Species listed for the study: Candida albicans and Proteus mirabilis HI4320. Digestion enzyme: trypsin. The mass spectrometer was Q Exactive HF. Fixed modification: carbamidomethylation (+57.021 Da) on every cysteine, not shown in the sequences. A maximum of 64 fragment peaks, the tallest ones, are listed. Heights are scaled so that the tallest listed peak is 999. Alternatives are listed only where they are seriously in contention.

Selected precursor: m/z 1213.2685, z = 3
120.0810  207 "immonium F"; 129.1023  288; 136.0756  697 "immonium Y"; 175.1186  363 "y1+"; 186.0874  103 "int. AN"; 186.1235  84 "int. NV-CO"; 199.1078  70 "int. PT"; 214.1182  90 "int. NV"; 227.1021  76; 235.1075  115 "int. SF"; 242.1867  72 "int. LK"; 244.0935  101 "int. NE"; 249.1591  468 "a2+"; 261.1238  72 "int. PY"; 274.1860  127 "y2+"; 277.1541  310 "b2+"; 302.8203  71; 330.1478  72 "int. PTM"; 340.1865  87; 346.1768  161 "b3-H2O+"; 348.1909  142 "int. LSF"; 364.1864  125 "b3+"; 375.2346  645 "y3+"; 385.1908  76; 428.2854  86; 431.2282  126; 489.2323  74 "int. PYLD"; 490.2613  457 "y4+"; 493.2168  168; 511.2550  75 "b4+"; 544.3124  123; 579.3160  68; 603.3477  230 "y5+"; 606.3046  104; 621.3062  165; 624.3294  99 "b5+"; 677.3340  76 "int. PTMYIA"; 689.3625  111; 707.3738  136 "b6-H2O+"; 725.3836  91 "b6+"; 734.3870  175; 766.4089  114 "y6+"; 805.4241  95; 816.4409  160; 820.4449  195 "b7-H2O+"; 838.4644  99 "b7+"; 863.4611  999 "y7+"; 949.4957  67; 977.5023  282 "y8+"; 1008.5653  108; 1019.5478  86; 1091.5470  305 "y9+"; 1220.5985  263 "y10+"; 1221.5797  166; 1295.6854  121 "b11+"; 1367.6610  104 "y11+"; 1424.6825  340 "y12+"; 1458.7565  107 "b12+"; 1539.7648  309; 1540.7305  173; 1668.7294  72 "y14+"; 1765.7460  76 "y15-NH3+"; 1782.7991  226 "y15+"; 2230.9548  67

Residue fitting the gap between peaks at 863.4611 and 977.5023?
gap=114.0412; residue=asparagine (N); residue mass=114.0429

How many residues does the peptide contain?
31 residues.

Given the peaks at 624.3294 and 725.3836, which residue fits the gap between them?
For a gap of 101.0542, the match is threonine (T), with residue mass 101.0477.

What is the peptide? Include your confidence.
YLSFLTLKPTMYIANVNEDGFENNPYLDTVR
Certainty: near certain, 99%

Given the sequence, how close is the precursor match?
Error +0.7 ppm vs. calculated m/z 1213.2676.

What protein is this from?
Ribosome-binding ATPase YchF (engD, B4EVR0, Proteus mirabilis), residues 193 to 223.